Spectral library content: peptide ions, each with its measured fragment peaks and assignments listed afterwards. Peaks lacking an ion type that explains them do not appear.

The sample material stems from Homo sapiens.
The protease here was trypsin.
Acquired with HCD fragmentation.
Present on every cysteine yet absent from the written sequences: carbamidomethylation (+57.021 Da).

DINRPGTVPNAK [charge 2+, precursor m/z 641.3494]
• 1135.5887 — 17 = b11
• 1107.5986 — 9 = a11
• 1064.5552 — 25 = b10
• 853.4532 — 100 = b8
• 825.4583 — 48 = a8
• 783.4430 — 17 = y8
• 754.3836 — 14 = b7
• 632.8383 — 18 = prec-NH3++
• 583.8342 — 25 = y11++
• 499.2630 — 19 = b4
• 429.2467 — 86 = y4
• 412.2204 — 23 = y4-NH3
• 283.1410 — 22 = PNA internal
• 218.1498 — 24 = y2
• 201.1231 — 14 = a2
• 147.1129 — 40 = y1
• 130.0869 — 23 = y1-NH3
• 129.1028 — 33 = y1-H2O
Certainty: 99%

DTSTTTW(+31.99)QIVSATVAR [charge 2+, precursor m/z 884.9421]
• 1364.7294 — 45 = y12
• 1263.6794 — 61 = y11
• 1162.6237 — 52 = y10
• 1145.5917 — 11 = y10-NH3
• 944.5547 — 47 = y9
• 816.4919 — 55 = y8
• 703.4120 — 100 = y7
• 604.3394 — 78 = y6
• 589.2354 — 11 = b6-H2O
• 517.3149 — 19 = y5
• 488.1990 — 19 = b5-H2O
• 446.2714 — 23 = y4
• 387.1504 — 25 = b4-H2O
• 286.1045 — 15 = b3-H2O
• 246.1566 — 19 = y2
• 217.0818 — 16 = b2
• 189.0879 — 11 = a2
• 175.1187 — 13 = y1
Certainty: 90%